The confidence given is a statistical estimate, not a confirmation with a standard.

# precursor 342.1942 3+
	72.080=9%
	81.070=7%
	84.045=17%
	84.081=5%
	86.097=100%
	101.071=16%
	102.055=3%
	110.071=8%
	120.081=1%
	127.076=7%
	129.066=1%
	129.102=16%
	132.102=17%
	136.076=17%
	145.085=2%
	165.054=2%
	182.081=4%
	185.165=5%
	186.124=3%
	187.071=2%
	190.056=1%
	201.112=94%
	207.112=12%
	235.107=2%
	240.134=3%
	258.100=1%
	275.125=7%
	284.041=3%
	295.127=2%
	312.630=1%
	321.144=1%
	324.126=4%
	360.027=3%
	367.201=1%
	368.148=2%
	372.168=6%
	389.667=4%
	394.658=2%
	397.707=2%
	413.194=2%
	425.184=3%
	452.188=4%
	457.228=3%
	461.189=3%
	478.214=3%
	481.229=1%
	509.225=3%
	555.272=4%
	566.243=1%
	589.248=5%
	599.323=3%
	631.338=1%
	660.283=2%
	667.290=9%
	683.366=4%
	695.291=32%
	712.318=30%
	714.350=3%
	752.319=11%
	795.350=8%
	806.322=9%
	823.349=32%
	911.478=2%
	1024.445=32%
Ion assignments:
182.081  y1 +Y
367.201  y3 +GK
555.272  y5 +ST
683.366  y6 +K
911.478  y8 +VE
397.707  y7-H2O^2
185.165  a2
72.080  imm V
84.045  imm E-H2O
84.081  imm K-NH3
86.097  imm L/I
102.055  imm E
136.076  imm Y
Top candidate: LVEKSTGKY 0.98
Modified residues: none; Formula: C46H77N11O15; Calculated monoisotopic mass: 1023.5601 Da; Precursor error: +0.7 ppm; Bond coverage: 5 of 8; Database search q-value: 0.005; Source protein: TBC1 domain family member 9B (TBC1D9B, Q66K14); Residues: 538-546; Protein's organism: Homo sapiens; Neutral mass: 1023.561 Da; Stretches of unproven order: V2-E3, S5-T6, G7-K8

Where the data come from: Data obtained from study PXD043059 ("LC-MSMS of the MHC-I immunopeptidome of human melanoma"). Taxonomy: Homo sapiens. The sample: extract: MHC class I immunoprecipitated peptides. Which protease was used? None; the peptides were measured undigested. The peptides were measured on orbitrap.